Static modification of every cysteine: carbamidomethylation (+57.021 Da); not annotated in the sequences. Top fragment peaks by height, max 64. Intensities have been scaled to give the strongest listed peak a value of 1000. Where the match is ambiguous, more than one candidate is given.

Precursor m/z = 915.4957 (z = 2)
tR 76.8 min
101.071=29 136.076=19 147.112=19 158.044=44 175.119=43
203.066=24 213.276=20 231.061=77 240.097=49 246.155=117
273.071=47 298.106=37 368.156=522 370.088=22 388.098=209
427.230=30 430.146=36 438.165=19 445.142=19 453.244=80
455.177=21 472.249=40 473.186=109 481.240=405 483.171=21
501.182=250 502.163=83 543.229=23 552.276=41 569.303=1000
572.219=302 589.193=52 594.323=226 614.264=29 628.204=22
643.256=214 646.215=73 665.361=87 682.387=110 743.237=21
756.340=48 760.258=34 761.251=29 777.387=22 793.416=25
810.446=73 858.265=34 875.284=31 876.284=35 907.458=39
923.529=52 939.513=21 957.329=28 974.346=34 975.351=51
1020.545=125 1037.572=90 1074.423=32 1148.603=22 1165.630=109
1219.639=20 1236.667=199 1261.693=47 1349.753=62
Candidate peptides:
* (-17.03)-QQQLLAQNLQLPPEAR: 0.99
Calculated mass: 1828.9795 Da; Matched intensity: 62%; Cleavages seen: 13 of 15; Protein match: Unconventional myosin-Va (Myo5a, Q99104)
Interpreted peaks: y1 175.12, y2 246.16, y4 472.25, y5 569.30, y6 682.39, y7 810.45, y8 923.53, y9 1037.57, y10 1165.63, y11 1236.67, y12 1349.75, b2 240.10, b3 368.16, b4 481.24, b5 594.32, b6 665.36, b7 793.42, b8 907.46, b9 1020.55, b10 1148.60, b11 1261.69, y5-17 552.28, y11-17 1219.64, a4 453.24, internal LAQN 427.23, immonium Q 101.07

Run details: This sample is of Mus musculus origin. The sample: material: brain lysate; extract: RNA pulldown eluate (biotin elution). Proteins were subjected to digestion with trypsin. The mass spectrometer was Q Exactive HF.